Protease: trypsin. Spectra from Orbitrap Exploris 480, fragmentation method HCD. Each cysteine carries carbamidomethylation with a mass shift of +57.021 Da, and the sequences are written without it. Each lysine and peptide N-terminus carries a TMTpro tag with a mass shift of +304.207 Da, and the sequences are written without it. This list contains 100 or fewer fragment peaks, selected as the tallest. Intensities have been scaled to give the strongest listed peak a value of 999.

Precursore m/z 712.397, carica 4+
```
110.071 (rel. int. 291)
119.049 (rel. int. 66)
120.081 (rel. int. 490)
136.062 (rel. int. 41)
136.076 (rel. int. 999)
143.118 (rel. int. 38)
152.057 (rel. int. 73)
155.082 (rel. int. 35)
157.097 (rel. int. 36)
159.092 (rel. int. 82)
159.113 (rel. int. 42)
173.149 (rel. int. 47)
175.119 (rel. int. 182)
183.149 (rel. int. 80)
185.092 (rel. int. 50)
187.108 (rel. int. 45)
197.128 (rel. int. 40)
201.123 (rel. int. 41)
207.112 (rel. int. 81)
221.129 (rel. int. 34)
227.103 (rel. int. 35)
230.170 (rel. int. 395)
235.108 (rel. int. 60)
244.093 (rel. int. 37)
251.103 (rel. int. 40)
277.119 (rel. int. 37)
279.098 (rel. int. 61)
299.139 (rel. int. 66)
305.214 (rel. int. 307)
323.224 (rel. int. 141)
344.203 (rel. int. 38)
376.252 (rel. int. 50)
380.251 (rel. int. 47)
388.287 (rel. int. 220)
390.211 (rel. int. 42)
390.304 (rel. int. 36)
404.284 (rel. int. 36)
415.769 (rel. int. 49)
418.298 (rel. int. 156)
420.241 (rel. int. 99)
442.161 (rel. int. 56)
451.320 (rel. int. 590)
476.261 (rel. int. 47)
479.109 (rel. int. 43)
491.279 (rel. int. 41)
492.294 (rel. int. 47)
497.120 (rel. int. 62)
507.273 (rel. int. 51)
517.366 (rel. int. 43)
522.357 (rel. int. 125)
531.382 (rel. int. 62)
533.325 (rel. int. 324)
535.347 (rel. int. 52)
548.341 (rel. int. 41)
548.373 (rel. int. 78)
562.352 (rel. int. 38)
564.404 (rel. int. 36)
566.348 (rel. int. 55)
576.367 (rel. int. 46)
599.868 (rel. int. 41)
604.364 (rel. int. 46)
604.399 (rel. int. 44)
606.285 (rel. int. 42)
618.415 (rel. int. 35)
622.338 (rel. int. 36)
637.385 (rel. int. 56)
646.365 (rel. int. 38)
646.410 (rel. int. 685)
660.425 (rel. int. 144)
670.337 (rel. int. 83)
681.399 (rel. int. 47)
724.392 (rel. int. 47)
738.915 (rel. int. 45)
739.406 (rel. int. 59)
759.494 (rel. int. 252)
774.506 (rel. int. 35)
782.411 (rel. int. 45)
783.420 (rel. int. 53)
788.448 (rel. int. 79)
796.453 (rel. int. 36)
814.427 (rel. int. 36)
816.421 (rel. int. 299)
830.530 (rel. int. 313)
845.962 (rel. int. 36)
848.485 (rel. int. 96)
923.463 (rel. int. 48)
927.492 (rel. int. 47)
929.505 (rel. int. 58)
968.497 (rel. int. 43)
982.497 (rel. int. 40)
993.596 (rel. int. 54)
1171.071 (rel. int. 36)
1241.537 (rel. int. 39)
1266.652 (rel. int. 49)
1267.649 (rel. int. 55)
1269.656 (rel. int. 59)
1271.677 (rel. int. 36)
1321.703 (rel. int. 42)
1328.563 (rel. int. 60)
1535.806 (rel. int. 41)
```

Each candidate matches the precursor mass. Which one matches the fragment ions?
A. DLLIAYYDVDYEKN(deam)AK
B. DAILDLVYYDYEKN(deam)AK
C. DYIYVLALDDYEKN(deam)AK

(A)

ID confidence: 99%
Assigned peaks: 136.076 Imm-Y, 305.214 intact tag, 420.241 b1, 442.161 YYD internal, 451.320 y1, 522.357 y2, 533.325 b2, 535.347 y4 2+, 599.868 y5 2+, 618.415 a3, 637.385 y3, 646.410 b3, 681.399 y6 2+, 738.915 y7 2+, 759.494 b4, 788.448 y8 2+, 830.530 b5, 845.962 y9 2+, 927.492 y10 2+, 993.596 b6, 1271.677 b8